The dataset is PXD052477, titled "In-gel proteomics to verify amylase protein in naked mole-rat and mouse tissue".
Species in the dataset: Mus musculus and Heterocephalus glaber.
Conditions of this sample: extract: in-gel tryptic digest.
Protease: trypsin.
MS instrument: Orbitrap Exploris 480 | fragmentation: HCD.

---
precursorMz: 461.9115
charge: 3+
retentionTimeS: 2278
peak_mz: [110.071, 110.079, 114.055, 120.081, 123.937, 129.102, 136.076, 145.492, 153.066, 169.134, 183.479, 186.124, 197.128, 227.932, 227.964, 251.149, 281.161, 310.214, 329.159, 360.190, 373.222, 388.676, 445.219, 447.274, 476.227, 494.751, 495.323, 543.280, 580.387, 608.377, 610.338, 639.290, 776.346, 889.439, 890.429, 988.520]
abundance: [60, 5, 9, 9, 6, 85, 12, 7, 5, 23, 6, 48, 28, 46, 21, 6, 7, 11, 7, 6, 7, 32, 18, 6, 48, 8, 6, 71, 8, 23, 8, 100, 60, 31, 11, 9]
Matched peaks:
y7 776.346
y7²⁺ 388.676
y8 +L 889.439
y8²⁺ 445.219
b6 608.377
y1-H2O 129.102
a6 580.387
Sequence: NLGIPLGQDAEEK (strong)
Formula: C59H98N16O22
Monoisotopic mass: 1382.7042 Da
Precursor mass error: +6.1 ppm
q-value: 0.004
From protein: Mitochondrial adenyl nucleotide antiporter SLC25A24 (Slc25a24, G5BQU4)
Position in protein: 50-62
Organism: Heterocephalus glaber
Observed mass: 1382.713 Da
Stretches of unproven order: N1-P5, G7-K13